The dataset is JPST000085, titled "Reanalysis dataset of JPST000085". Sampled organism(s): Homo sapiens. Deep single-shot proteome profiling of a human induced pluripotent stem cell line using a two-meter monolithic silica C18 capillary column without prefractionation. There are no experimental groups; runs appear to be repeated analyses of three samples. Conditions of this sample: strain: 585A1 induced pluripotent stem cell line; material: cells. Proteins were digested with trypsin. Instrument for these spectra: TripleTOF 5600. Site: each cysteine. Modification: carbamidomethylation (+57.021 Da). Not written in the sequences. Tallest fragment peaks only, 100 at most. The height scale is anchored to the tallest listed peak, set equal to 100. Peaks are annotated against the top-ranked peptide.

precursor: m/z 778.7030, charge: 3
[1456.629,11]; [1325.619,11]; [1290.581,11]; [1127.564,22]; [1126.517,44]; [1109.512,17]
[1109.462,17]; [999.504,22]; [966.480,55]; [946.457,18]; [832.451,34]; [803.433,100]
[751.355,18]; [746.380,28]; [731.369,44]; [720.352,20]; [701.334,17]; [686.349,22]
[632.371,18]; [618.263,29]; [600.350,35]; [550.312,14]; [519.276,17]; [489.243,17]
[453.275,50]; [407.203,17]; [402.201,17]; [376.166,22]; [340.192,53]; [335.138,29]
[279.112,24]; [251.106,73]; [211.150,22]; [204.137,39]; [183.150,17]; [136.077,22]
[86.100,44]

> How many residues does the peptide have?
Its length is 20 residues.

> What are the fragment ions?
204.14 is y2 +GK, 519.28 is y5 +SDL, 632.37 is y6 +I, 803.43 is y8 +GN, 966.48 is y9 +Y, 1126.52 is y10 +C, 1325.62 is y12 +AQ, 1456.63 is y13 +M, 489.24 is b4, 731.37 is b6 +EL, 1109.51 is y10-NH3, 251.11 is a2, 335.14 is int(YGN), 453.28 is int(PLEL), 86.10 is imm L/I, 136.08 is imm Y

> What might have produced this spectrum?
DYPLELFMAQCYGNISDLGK
Probability correct: 99%